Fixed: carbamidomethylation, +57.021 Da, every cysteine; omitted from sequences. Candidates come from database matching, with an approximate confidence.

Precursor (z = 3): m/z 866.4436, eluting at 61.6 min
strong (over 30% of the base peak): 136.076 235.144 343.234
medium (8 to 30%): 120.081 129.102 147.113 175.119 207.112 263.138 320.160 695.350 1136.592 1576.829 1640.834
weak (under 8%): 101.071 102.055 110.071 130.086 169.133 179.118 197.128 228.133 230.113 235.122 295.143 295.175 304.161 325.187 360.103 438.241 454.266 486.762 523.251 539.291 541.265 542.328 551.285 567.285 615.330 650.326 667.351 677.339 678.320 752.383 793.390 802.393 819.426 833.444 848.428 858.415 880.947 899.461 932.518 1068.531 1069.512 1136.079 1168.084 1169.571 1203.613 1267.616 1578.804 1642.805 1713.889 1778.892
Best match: YVGATTNIHPYLSTM[Oxidation]INYAQPVK (prob. 90%)
Mods: oxidation on M15; Chemical formula: C118H181N29O35S; Precursor error: +3.6 ppm; Explained intensity: 67%; Backbone bonds with an ion: 8 of 22; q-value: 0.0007; Organism: Homo sapiens; Neutral mass: 2596.309 Da
Annotated peaks: imm(Q) at 101.07, imm(H) at 110.07, y1-H2O+ at 129.10, y1-NH3+ at 130.09, imm(Y) at 136.08, y1+ at 147.11, PV-CO internal at 169.13, PV internal at 197.13, NI internal at 228.13, GAT internal at 230.11, a2+ at 235.14, b2+ at 263.14, b3+ at 320.16, QPV internal at 325.19, y3+ at 343.23, y4-NH3+ at 454.27, y5+ at 542.33, y7+ at 819.43, y8+ at 932.52, y21++ at 1168.08, y14-CH4SO+ at 1576.83, y14+ at 1640.83, y15-CH4SO+ at 1713.89, b16+ at 1778.89

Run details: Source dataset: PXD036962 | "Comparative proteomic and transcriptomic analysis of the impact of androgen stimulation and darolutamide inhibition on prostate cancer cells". The sample under study is from Homo sapiens. Sample details: strain: VCaP; material: prostate cancer cell line. Proteins were proteolysed with trypsin. Acquisition details: instrument Q Exactive Plus, fragmentation HCD.